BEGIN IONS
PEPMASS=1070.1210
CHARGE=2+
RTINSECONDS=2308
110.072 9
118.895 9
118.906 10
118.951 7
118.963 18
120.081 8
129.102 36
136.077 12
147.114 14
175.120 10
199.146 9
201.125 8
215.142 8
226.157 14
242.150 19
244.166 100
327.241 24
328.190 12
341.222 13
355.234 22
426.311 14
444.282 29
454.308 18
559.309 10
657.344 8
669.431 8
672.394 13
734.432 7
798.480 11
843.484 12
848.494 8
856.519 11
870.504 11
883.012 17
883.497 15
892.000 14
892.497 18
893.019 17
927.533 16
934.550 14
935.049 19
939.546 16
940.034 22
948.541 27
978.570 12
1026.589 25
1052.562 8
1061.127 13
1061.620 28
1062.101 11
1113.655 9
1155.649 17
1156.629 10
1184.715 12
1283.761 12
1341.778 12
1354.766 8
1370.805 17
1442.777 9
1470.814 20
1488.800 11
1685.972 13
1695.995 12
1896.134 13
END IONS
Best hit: LAGLVSKEEVEKALLDSIPK (low, 50%) or LAGIVSKEEVEKALLDSIPK (low, 50%)
I/L variants: identical fragment masses.
Precursor neutral mass: 2138.227 Da
Peak identities (first sequence):
147.11  y1
244.17  y2
444.28  y4
559.31  y5
672.39  y6
856.52  y8
1113.66  y10
1341.78  y12
1470.81  y13
1685.97  y15
843.48  y15^2+
893.02  y16^2+
242.15  b3
355.23  b4
454.31  b5
669.43  b7
798.48  b8
927.53  b9
1026.59  b10
1155.65  b11
1354.77  b13
734.43  b14^2+
1696.00  b16
848.49  b16^2+
892.00  b17^2+
948.54  b18^2+
129.10  y1-H2O
226.16  y2-H2O
883.01  b17-H2O^2+
883.50  b17-NH3^2+
939.55  b18-H2O^2+
940.03  b18-NH3^2+
327.24  a4
426.31  a5
1061.13  prec-H2O^2+
1061.62  prec-NH3^2+
201.13  internal-SI
341.22  internal-AGLV
892.50  b17^2+ 13C

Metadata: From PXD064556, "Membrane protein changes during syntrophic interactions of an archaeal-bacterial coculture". Species in the dataset: Nitratidesulfovibrio vulgaris str. Hildenborough and Methanococcus maripaludis S2. Sample conditions: treatment: monoculture; material: whole cells; medium: CCMA medium, anaerobic, 37 °C; time: stationary phase. The protein sample was treated with trypsin for digestion. Recorded with HCD fragmentation (instrument: Orbitrap Exploris 480).